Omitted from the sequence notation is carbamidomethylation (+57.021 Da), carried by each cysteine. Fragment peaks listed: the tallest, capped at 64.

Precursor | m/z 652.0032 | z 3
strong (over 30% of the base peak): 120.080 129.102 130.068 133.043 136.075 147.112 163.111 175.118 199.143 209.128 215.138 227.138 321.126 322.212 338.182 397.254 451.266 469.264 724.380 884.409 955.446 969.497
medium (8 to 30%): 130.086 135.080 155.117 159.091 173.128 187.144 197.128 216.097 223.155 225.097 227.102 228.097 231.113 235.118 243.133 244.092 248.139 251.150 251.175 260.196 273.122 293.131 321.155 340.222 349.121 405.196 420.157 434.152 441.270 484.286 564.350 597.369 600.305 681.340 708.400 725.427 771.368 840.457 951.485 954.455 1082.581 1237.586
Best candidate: (+26)-ISIEMNGTLEDQLSHLK
Probability correct: 0.90
Lower-ranked matches: none
Calculated monoisotopic mass: 1952.9877 Da
Mass error: +0.0 ppm
Share of listed intensity explained: 46%
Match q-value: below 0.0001
From protein: Alpha-actinin-4 (ACTN4, O43707)
Measured neutral mass: 1952.988 Da
Order taken from the database: I1-S2, N6-G7
Interpreted peaks: 129.102 -> y1-H2O+; 130.086 -> y1-NH3+; 147.112 -> y1+; 199.143 -> a2+; 209.128 -> b2-H2O+; 227.138 -> b2+; 260.196 -> y2+; 322.212 -> b3-H2O+; 338.182 -> int. LSH; 340.222 -> b3+; 397.254 -> y3+; 441.270 -> a4+; 451.266 -> int. LSHL; 469.264 -> b4+; 484.286 -> y4+; 597.369 -> y5+; 600.305 -> b5+; 708.400 -> y6-NH3+; 725.427 -> y6+; 771.368 -> b7+; 840.457 -> y7+; 951.485 -> y8-H2O+; 969.497 -> y8+; 1082.581 -> y9+

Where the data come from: Material from Homo sapiens was analysed. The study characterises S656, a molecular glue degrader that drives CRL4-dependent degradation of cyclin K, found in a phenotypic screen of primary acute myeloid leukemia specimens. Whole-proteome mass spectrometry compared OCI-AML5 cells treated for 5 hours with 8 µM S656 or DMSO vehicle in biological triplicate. Enzyme: trypsin. Fragmentation: HCD; instrument: Q Exactive HF.